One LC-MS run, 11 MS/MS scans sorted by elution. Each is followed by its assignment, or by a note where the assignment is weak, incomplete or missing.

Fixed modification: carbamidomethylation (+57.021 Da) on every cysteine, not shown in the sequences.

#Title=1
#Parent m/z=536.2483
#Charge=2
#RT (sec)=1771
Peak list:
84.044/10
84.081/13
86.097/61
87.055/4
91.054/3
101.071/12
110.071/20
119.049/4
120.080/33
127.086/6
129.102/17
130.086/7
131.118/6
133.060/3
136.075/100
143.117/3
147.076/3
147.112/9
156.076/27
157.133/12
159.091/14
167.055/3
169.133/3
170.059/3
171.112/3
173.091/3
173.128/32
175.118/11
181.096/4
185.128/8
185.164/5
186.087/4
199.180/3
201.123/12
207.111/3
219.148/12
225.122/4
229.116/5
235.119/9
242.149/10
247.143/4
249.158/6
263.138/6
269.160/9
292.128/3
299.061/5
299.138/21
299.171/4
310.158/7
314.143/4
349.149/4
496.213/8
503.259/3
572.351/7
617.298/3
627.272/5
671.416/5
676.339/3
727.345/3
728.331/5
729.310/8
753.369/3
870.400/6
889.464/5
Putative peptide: YYQNAYLH
Confidence in the match: about even
Assigned peaks: 84.044 imm. Q-17; 86.097 imm. L/I; 87.055 imm. N; 101.071 imm. Q; 110.071 imm. H; 136.075 imm. Y; 156.076 y1; 269.160 y2; 299.138 a2; 314.143 internal QNA; 349.149 internal NAY; 503.259 y4; 617.298 y5; 728.331 y6-17

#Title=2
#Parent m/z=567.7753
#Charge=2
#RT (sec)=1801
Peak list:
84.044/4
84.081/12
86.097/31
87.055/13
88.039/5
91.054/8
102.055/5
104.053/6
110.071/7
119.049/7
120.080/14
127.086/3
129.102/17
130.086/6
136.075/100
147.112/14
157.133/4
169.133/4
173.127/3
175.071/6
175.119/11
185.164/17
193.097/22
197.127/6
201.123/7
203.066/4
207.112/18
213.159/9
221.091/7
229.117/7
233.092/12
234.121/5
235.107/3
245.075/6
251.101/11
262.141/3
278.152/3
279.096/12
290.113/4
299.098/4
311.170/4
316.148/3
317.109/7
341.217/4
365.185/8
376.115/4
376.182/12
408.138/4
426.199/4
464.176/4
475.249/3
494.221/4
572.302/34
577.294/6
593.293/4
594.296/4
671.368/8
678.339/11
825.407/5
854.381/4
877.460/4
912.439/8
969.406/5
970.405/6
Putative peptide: DSNFVPVNDK
Confidence in the match: almost certain
Protein: Alpha-2-macroglobulin-like protein 1 (A2ML1, A8K2U0)
Position in protein: 145-154
Order not fixed by the main ion series: D1-S2
Assigned peaks: 84.081 imm. K-17; 87.055 imm. N; 88.039 a1; 120.080 imm. F; 129.102 y1-18; 130.086 y1-17; 147.112 y1; 175.071 a2; 203.066 b2; 262.141 y2; 299.098 b3-18; 311.170 internal PVN; 317.109 b3; 376.182 y3; 426.199 internal PVND; 464.176 b4; 475.249 y4; 572.302 y5; 671.368 y6

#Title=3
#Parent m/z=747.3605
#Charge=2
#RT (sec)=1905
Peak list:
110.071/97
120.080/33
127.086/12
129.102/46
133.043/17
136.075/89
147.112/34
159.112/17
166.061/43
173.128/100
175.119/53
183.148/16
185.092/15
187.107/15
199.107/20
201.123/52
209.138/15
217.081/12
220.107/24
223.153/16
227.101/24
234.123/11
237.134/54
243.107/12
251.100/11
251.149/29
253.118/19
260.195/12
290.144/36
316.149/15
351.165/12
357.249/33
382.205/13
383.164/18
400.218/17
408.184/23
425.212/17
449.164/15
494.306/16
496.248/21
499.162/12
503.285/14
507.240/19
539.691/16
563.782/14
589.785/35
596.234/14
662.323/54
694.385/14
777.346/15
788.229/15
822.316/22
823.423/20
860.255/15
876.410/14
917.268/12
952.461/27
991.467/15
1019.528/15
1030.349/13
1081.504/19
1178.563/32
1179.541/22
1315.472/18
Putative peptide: SLDPEEEAEHPIK
Confidence in the match: almost certain
Protein: Protein-glutamine gamma-glutamyltransferase E (TGM3, Q08188)
Position in protein: 542-554
Order not fixed by the main ion series: S1-L2, A8-E9
Assigned peaks: 110.071 imm. H; 129.102 y1-18; 147.112 y1; 173.128 a2; 201.123 b2; 260.195 y2; 316.149 b3; 357.249 y3; 494.306 y4; 589.785 y10^2; 694.385 y6; 823.423 y7; 952.461 y8; 1081.504 y9; 1178.563 y10

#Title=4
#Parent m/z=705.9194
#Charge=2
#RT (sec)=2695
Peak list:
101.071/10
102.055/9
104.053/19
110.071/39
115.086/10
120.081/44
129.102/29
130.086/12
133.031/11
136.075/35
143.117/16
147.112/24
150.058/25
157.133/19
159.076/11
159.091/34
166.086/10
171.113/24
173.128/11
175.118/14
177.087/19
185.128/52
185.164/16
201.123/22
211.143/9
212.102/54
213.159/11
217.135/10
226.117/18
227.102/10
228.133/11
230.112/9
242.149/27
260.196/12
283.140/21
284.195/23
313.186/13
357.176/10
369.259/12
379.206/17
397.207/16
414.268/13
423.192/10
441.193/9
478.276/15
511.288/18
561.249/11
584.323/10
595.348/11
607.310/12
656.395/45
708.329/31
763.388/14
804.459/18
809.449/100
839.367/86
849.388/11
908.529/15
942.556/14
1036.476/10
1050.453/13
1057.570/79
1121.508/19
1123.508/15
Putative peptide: IAVAAASK(+43.01)PAVEIK
Confidence in the match: less likely
Assigned peaks: 102.055 imm. E; 129.102 y1-18; 130.086 y1-17; 147.112 y1; 157.133 a2; 185.128 b2; 260.196 y2; 284.195 b3; 656.395 y6

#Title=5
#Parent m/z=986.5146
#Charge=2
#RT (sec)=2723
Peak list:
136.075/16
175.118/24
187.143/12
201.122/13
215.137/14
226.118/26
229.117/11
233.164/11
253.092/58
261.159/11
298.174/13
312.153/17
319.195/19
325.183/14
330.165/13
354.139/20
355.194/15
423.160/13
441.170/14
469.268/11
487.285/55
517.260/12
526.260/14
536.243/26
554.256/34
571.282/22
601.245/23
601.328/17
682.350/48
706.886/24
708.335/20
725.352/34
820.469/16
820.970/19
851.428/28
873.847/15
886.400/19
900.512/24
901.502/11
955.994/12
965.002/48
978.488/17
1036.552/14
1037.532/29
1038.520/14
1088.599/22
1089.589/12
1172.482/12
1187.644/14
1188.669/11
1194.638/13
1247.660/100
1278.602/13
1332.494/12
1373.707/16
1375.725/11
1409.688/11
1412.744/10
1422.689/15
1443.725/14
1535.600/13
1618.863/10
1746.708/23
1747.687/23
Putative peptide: HDTSLK(+43.01)PISVSYNPATAK
Confidence in the match: highly likely
Protein: Carbonic anhydrase 1 (CA1, P00915)
Position in protein: 41-58
Order not fixed by the main ion series: H1-D2, P7-I8, S9-V10, S11-Y12, P14-A15, T16-K18
Assigned peaks: 136.075 imm. Y; 201.122 y2-17; 253.092 b2; 298.174 internal PIS; 319.195 y3; 354.139 b3; 423.160 b4-18; 441.170 b4; 469.268 y5-18; 487.285 y5; 526.260 a5; 536.243 b5-18; 554.256 b5; 601.328 y6; 708.335 b6-17; 725.352 b6; 851.428 y8; 1037.532 y10; 1247.660 y12; 1618.863 y15

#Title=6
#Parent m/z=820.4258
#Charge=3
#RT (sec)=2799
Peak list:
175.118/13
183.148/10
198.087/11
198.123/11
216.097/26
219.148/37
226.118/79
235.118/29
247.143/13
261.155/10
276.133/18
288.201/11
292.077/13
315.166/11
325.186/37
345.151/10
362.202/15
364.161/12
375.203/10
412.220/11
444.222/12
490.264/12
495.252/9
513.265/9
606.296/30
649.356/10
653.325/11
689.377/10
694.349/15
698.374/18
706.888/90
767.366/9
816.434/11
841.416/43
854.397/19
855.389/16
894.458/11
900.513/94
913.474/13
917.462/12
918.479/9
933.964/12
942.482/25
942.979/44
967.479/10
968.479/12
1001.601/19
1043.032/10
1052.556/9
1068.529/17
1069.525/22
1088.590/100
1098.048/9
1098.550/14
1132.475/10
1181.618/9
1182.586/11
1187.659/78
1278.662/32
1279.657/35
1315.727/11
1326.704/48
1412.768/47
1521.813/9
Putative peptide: VFQSLPHENKPLTLSN(+0.98)YQTNK
Confidence in the match: about even
Could also be: VFQSLPHEN(+0.98)KPLTLSNYQTNK (less likely)
Assigned peaks, assuming the first: 219.148 a2; 247.143 b2; 261.155 y2; 362.202 y3; 364.161 internal PHE; 375.203 b3; 444.222 b4-18; 490.264 y4; 653.325 y5; 855.389 y7; 894.458 y15^2; 933.964 y16-18^2; 942.979 y16^2; 968.479 y8; 1043.032 y18^2; 1069.525 y9; 1098.048 y19-18^2; 1098.550 y19-17^2; 1182.586 y10; 1279.657 y11; 1521.813 y13

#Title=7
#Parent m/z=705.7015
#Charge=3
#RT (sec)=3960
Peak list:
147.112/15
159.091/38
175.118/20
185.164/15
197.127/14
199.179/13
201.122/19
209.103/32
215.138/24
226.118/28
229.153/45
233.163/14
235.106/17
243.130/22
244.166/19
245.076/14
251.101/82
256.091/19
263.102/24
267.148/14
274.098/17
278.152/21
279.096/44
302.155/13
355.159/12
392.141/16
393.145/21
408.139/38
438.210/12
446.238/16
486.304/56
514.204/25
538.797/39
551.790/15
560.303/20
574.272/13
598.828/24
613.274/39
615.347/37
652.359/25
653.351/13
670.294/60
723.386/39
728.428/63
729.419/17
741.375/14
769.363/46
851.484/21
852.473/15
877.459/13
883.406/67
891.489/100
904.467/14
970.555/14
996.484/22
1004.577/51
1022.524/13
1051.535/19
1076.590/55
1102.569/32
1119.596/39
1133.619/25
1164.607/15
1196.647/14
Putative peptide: AHSSMVGVNLPQK(+43.01)AGGFLMK
Confidence in the match: highly likely
Protein: Phosphoglycerate kinase 1 (PGK1, P00558)
Position in protein: 172-191
Order not fixed by the main ion series: S3-M5, P11-K13, A14-L18
Assigned peaks: 147.112 y1; 209.103 b2; 278.152 y2; 514.204 b5; 551.790 y10-17^2; 560.303 y10^2; 613.274 b6; 670.294 b7; 723.386 y7; 769.363 b8; 877.459 y8-17; 883.406 b9; 996.484 b10; 1022.524 y19^2; 1102.569 y10-17; 1119.596 y10

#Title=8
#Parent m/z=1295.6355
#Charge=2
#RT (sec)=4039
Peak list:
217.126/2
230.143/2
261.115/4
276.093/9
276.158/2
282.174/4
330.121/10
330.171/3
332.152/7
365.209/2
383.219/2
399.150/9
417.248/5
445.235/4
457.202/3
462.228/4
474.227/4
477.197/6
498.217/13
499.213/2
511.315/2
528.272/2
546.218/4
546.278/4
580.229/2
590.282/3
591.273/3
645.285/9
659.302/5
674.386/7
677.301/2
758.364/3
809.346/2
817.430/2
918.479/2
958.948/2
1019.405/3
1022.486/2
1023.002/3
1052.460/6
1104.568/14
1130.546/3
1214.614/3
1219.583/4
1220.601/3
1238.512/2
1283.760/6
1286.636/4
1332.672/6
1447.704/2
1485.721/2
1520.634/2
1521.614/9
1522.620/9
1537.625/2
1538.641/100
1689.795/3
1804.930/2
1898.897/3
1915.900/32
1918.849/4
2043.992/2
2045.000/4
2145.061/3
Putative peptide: YPALTKPENQDIDWTLLEGETR picked at isotope +1
Confidence in the match: highly likely
Protein: Plastin-3 (PLS3, P13797)
Position in protein: 377-398
Order not fixed by the main ion series: Y1-L4, P7-E8, N9-Q10, G19-R22
Assigned peaks: 462.228 y4; 528.272 b5-18; 591.273 y5; 674.386 b6; 817.430 y7; 918.479 y8; 1022.486 y17^2; 1104.568 y9; 1219.583 y10; 1286.636 prec-17^2; 1332.672 y11; 1447.704 y12; 1485.721 b13; 1689.795 y14; 1898.897 y16-17; 1915.900 y16; 2043.992 y17; 2045.000 y17 iso1; 2145.061 y18

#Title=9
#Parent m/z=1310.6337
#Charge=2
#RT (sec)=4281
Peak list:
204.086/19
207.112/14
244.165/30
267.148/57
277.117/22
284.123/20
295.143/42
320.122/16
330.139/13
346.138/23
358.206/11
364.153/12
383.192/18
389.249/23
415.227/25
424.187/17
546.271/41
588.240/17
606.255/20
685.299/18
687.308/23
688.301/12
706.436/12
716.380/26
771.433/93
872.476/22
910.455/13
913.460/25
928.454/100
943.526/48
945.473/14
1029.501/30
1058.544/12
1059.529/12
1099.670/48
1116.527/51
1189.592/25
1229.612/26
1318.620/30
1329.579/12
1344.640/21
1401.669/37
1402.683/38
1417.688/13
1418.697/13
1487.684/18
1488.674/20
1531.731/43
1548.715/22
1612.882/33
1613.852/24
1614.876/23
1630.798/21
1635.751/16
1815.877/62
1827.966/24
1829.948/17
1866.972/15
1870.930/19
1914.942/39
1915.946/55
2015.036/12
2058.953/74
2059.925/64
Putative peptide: EFSNQVVGQVNVEMDATPGIDLTR picked at isotope +1
Confidence in the match: highly likely
Protein: Keratin, type I cytoskeletal 13 (KRT13, P13646)
Position in protein: 249-272
Order not fixed by the main ion series: E1-F2, N4-Q5, G8-Q9, P18-D21, L22-R24
Assigned peaks: 277.117 b2; 330.139 internal SNQ; 346.138 b3-18; 364.153 b3; 383.192 internal PGID; 389.249 y3; 588.240 b5-18; 606.255 b5; 687.308 b6-18; 688.301 b6-17; 771.433 y7; 872.476 y8; 943.526 y9; 1058.544 y10; 1189.592 y11; 1318.620 y12; 1417.688 y13; 1418.697 y13 iso1; 1531.731 y14; 1630.798 y15; 1815.877 y17; 1914.942 y18; 1915.946 y18 iso1

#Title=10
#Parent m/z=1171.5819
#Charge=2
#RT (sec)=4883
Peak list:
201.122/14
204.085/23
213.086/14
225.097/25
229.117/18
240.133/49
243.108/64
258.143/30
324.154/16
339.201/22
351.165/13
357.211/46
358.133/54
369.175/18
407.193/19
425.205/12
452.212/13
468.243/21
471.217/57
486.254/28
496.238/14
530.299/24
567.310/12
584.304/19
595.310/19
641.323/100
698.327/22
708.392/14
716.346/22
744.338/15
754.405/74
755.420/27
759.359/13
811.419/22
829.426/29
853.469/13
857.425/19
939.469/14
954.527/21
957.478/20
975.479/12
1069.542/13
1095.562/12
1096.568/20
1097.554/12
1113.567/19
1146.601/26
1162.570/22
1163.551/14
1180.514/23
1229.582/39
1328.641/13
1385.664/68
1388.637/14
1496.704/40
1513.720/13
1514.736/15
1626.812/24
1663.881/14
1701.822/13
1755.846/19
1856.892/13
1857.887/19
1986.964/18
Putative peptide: EKVETELQGVCDTVLGLLDSH
Confidence in the match: almost certain
Protein: 14-3-3 protein sigma (SFN, P31947)
Position in protein: 86-106
Order not fixed by the main ion series: E1-K2, S20-H21
Assigned peaks: 201.122 internal TV; 225.097 y2-18; 229.117 internal VE; 240.133 b2-18; 243.108 y2; 258.143 b2; 339.201 b3-18; 357.211 b3; 358.133 y3; 468.243 b4-18; 471.217 y4; 486.254 b4; 584.304 y5; 641.323 y6; 698.327 b6-18; 716.346 b6; 754.405 y7; 811.419 b7-18; 829.426 b7; 853.469 y8; 939.469 b8-18; 954.527 y9; 957.478 b8; 1069.542 y10; 1095.562 b10-18; 1113.567 b10; 1162.570 prec-18^2; 1229.582 y11; 1328.641 y12; 1385.664 y13; 1388.637 b12; 1496.704 y14-17; 1513.720 y14; 1514.736 y14 iso1; 1626.812 y15; 1701.822 b15; 1755.846 y16; 1856.892 y17; 1857.887 y17 iso1

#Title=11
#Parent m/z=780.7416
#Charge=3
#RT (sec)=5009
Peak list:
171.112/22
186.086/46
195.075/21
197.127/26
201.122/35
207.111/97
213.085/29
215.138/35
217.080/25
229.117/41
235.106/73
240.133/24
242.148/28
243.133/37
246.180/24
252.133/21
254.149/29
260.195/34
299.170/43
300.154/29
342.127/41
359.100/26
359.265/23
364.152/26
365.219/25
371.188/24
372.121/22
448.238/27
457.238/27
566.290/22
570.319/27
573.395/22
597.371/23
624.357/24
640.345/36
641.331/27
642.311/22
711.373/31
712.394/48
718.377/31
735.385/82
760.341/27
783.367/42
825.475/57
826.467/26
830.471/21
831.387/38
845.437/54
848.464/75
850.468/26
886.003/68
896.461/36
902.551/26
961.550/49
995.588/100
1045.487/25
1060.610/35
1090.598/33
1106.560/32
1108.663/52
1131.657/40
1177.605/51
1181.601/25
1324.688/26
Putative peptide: ETELQGVCDTVLGLLDSHLIK
Confidence in the match: highly likely
Protein: 14-3-3 protein sigma (SFN, P31947)
Position in protein: 89-109
Order not fixed by the main ion series: E1-V11, G13-L14, S17-L19, I20-K21
Assigned peaks: 213.085 b2-18; 260.195 y2; 342.127 b3-18; 597.371 y5; 712.394 y6; 825.475 y7; 995.588 y9; 1108.663 y10

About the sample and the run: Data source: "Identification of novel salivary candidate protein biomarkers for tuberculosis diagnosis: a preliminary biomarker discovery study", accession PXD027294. The origin of the sample is Homo sapiens. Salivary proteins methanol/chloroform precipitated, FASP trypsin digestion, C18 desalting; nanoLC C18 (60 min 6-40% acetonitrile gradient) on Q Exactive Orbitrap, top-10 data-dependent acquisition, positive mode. The sample: material: saliva. The digest was prepared with trypsin. Instrument used: Q Exactive. Fragmentation used: HCD.